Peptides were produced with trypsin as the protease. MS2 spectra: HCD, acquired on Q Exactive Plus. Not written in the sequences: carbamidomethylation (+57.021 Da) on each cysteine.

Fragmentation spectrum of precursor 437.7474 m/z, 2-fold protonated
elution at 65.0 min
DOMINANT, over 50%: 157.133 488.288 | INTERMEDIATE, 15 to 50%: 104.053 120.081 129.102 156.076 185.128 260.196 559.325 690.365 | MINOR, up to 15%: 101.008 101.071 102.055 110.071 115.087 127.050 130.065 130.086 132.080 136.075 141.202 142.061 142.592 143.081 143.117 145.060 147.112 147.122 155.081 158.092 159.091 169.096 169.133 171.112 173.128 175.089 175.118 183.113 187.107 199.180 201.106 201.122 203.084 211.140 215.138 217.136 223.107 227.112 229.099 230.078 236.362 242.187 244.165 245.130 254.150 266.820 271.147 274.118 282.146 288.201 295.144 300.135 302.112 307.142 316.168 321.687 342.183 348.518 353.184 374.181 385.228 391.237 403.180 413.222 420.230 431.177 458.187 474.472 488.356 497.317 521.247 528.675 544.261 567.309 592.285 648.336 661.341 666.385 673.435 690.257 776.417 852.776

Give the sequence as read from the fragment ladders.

The precursor appears at m/z 437.7474 with charge 2+; its neutral mass is 873.480 Da.

The y ions, taken from the C-terminus, build up from water plus a proton (19.018):
y1 147.112: +128.094 = K
y2 260.196: +113.084 = L/I
y3 391.237: +131.041 = M
y4 488.288: +97.051 = P
y5 559.325: +71.037 = A
y6 690.365: +131.040 = M
How far from the last y ion to MH+? 184.12 = possibly A + L/I (order not shown)

b fragments, read from the N-terminus, starting with one proton (1.007):
b2 185.128: +184.121 = possibly A + L/I (order not shown)
b3 316.168: +131.040 = M

Together the steps give [gap 184.121]MAPMLK, with each open stretch written as its mass. Mass does not tell L from I, so L stands for either.

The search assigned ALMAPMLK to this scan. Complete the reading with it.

- AL: calculated 184.121, observed 184.121
Whole peptide: calculated 873.482 Da, measured 873.480.

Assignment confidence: firm
Peak annotations: 104.053 = imm(M), 129.102 = y1-18, 130.086 = y1-17, 147.112 = y1, 157.133 = a2, 169.096 = AP internal, 175.089 = MA-28 internal, 185.128 = b2, 201.106 = PM-28 internal, 203.084 = MA internal, 217.136 = LM-28 internal, 229.099 = PM internal, 242.187 = y2-18, 245.130 = LM internal, 260.196 = y2, 300.135 = MAP internal, 316.168 = b3, 342.183 = PML internal, 391.237 = y3, 413.222 = LMAP internal, 431.177 = MAPM internal, 488.288 = y4, 559.325 = y5, 690.365 = y6